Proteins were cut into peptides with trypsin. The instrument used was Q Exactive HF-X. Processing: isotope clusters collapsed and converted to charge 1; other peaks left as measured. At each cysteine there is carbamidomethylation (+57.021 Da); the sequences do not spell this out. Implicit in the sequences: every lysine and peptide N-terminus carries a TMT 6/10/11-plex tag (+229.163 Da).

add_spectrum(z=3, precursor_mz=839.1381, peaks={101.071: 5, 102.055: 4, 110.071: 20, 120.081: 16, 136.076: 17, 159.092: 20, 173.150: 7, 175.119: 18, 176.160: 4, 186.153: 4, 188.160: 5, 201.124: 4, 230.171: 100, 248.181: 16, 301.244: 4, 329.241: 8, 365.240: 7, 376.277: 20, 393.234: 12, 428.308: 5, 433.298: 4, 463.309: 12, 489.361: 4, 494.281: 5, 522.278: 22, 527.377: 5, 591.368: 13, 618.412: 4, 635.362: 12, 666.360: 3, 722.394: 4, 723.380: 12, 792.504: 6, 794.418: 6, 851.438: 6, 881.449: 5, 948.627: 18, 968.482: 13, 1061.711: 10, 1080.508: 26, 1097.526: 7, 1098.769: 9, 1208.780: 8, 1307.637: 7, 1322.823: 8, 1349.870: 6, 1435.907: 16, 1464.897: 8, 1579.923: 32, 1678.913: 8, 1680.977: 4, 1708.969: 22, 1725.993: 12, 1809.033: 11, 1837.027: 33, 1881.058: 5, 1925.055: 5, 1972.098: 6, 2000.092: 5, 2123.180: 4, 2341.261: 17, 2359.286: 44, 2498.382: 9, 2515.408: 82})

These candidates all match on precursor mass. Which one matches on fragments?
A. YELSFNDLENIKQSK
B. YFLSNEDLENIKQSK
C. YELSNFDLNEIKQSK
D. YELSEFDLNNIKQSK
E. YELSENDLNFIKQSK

Choose E, YELSENDLNFIKQSK.

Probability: 0.99
Explained peaks: 376.277: y1 | 463.309: y2 | 591.368: y3 | 948.627: y4 | 1061.711: y5 | 1208.780: y6 | 1322.823: y7 | 1435.907: y8 | 1881.058: y12 | 2123.180: y14 | 393.234: b1 | 522.278: b2 | 635.362: b3 | 722.394: b4 | 851.438: b5 | 1080.508: b7 | 1307.637: b9 | 1925.055: b12 | 365.240: a1 | 494.281: a2 | 2515.408: p | 101.071: imm(Q) | 102.055: imm(E) | 120.081: imm(F) | 136.076: imm(Y) | 230.171: cleaved tag